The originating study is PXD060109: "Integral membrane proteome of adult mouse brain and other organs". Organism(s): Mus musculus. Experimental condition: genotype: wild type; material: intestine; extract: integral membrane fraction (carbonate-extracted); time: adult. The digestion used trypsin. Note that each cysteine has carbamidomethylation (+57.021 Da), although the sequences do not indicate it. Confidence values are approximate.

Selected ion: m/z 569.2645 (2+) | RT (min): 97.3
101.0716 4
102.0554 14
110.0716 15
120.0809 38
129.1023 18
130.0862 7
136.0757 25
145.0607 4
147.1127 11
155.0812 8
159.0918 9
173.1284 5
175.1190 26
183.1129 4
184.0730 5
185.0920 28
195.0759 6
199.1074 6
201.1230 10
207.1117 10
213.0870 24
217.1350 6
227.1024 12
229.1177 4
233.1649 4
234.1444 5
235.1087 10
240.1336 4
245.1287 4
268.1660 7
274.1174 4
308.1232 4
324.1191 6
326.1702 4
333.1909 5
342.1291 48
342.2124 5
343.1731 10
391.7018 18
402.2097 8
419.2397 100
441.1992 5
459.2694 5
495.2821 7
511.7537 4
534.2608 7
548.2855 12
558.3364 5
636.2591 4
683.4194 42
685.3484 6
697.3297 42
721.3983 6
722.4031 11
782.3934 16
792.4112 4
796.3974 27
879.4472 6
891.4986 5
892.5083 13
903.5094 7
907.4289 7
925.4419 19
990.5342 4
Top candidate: DPEVYDPFR [99%]
PTMs: none
Intensity explained: 57%
Bond coverage: 6 of 8
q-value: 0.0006
Order taken from the database: Y5-D6, P7-F8
Peaks accounted for:
101.0716 4 unassigned
102.0554 14 imm(E)
110.0716 15 unassigned
120.0809 38 imm(F)
129.1023 18 unassigned
130.0862 7 unassigned
136.0757 25 imm(Y)
145.0607 4 unassigned
147.1127 11 unassigned
155.0812 8 unassigned
159.0918 9 unassigned
173.1284 5 unassigned
175.1190 26 y1
183.1129 4 unassigned
184.0730 5 unassigned
185.0920 28 a2
195.0759 6 b2-H2O
199.1074 6 internal PE-CO
201.1230 10 internal EV-CO
207.1117 10 unassigned
213.0870 24 b2
217.1350 6 unassigned
227.1024 12 internal PE
229.1177 4 internal EV
233.1649 4 unassigned
234.1444 5 unassigned
235.1087 10 unassigned
240.1336 4 unassigned
245.1287 4 unassigned
268.1660 7 unassigned
274.1174 4 unassigned
308.1232 4 unassigned
324.1191 6 b3-H2O
326.1702 4 internal PEV
333.1909 5 unassigned
342.1291 48 b3
342.2124 5 unassigned
343.1731 10 unassigned
391.7018 18 unassigned
402.2097 8 y3-NH3
419.2397 100 y3
441.1992 5 b4
459.2694 5 unassigned
495.2821 7 unassigned
511.7537 4 y8 2+
534.2608 7 unassigned
548.2855 12 unassigned
558.3364 5 unassigned
636.2591 4 unassigned
683.4194 42 unassigned
685.3484 6 unassigned
697.3297 42 y5
721.3983 6 unassigned
722.4031 11 unassigned
782.3934 16 unassigned
792.4112 4 unassigned
796.3974 27 y6
879.4472 6 unassigned
891.4986 5 unassigned
892.5083 13 unassigned
903.5094 7 unassigned
907.4289 7 y7-H2O
925.4419 19 y7
990.5342 4 unassigned
Likely co-fragmented peptide: FPGLYVVGQR (2+, m/z 568.32): b2 245.1287, y4 459.2694, y5 558.3364, y6 721.3983, y8 891.4986